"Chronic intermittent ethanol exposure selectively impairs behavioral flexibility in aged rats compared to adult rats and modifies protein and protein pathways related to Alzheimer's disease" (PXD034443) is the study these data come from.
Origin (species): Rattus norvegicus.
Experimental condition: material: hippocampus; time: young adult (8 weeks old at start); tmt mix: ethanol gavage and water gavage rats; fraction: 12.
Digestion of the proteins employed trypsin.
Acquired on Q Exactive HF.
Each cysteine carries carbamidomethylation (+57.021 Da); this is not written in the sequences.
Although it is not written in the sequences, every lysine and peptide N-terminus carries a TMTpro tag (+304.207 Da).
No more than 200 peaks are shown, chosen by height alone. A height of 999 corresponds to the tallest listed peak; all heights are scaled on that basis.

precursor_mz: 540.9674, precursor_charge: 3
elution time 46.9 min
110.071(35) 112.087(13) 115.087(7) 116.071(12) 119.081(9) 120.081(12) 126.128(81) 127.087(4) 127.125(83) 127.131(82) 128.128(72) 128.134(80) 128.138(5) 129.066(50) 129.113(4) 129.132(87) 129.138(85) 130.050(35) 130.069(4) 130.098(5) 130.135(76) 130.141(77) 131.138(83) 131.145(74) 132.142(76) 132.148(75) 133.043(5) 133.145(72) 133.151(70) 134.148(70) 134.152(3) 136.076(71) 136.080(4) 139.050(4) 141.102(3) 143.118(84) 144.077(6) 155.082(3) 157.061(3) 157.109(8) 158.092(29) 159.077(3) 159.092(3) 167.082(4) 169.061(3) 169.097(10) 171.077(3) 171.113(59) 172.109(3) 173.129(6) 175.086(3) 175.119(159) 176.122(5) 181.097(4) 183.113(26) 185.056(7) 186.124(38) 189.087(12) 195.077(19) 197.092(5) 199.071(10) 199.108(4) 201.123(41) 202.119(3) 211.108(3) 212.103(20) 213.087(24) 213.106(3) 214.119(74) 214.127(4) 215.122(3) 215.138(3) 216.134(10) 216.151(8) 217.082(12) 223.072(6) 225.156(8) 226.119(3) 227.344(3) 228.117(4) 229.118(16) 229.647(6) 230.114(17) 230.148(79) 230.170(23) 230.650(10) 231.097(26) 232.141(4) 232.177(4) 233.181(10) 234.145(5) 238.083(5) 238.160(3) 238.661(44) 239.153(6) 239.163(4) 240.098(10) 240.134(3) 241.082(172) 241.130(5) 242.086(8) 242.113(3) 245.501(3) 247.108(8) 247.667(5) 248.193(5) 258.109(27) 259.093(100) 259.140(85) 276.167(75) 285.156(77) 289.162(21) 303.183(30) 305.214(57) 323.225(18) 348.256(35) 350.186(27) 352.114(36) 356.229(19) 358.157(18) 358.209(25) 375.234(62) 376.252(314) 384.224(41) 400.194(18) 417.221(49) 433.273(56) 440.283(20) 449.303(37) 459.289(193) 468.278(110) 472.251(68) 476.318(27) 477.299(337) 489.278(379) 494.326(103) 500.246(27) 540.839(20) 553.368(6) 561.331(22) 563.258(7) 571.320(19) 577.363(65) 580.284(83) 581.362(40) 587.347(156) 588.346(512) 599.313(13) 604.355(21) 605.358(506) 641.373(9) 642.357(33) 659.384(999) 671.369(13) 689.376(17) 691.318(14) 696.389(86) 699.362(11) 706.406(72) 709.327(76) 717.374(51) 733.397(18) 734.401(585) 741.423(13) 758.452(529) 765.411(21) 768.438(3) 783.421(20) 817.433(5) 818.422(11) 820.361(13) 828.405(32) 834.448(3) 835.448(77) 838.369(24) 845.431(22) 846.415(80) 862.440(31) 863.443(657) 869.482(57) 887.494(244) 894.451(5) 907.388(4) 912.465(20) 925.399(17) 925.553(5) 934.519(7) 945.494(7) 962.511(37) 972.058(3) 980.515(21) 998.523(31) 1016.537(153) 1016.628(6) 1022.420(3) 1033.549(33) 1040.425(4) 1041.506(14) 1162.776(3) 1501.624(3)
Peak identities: y1 +R 175.119; y2 +T 276.167; y3 +V 375.234; y4 +N 489.278; y5 +V 588.346; y6 +A 659.384; y7 +V 758.452; y8 +E 887.494; y9 +E 1016.537; b1 +A 376.252; b2 +T 477.299; b3 +Q 605.358; b4 +E 734.401; b5 +E 863.443; b6 +V 962.511; b7 +A 1033.549; y1-H2O 157.109; y1-NH3 158.092; y2-NH3 259.140; y3-NH3 358.209; y4-NH3 472.251; y5-NH3 571.320; y6-H2O 641.373; y6-NH3 642.357; y7-NH3 741.423; y8-H2O 869.482; y9-H2O 998.523; b2-H2O 459.289; b3-H2O 587.347; b4-NH3 717.374; b5-H2O 845.431; b5-NH3 846.415; a1 348.256; a2 449.303; a3 577.363; a4 706.406; a5 835.448; a6 934.519; int(VA-CO) 143.118; int(VA) 171.113; int(VT-CO) 173.129; int(VT-H2O) 183.113; int(VN-CO) 186.124; int(VT) 201.123; int(TQ-CO) 202.119; int(EV-H2O) 211.108; int(TQ-H2O) 212.103; int(VN) 214.119; int(EV) 229.118; int(TQ) 230.114; int(EE-CO) 231.097; int(QE-H2O) 240.098; int(EE-H2O) 241.082; int(QE) 258.109; int(EE) 259.093; int(AVN) 285.156; int(VAVN) 384.224; immonium R-NH3 112.087; immonium R 129.113; whole tag 305.214; reporter ion 126.128; reporter ion 127.125; reporter ion 127.131; reporter ion 128.128; reporter ion 128.134; reporter ion 128.138; reporter ion 129.132; reporter ion 129.138; reporter ion 130.135; reporter ion 130.141; reporter ion 131.138; reporter ion 131.145; reporter ion 132.142; reporter ion 132.148; reporter ion 133.145; reporter ion 133.151; reporter ion 134.148; reporter ion 134.152; y1 M+1 176.122; int(TQ-H2O) M+1 213.106; int(VN) M+1 215.122; int(EE-H2O) M+1 242.086
Assignment: ATQEEVAVNVTR, 99%
PTMs: only the fixed ones; Chemical formula: C62[13C]7H118N18[15N]2O24; Calculated monoisotopic mass: 1619.8803 Da; Precursor error: +0.0 ppm; Bond coverage: 11 of 11; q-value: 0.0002; Protein: Dedicator of cytokinesis 9 (Dock9, F1LSM8); Organism: Rattus norvegicus; Neutral mass: 1619.880 Da; Order not fixed by the main ion series: none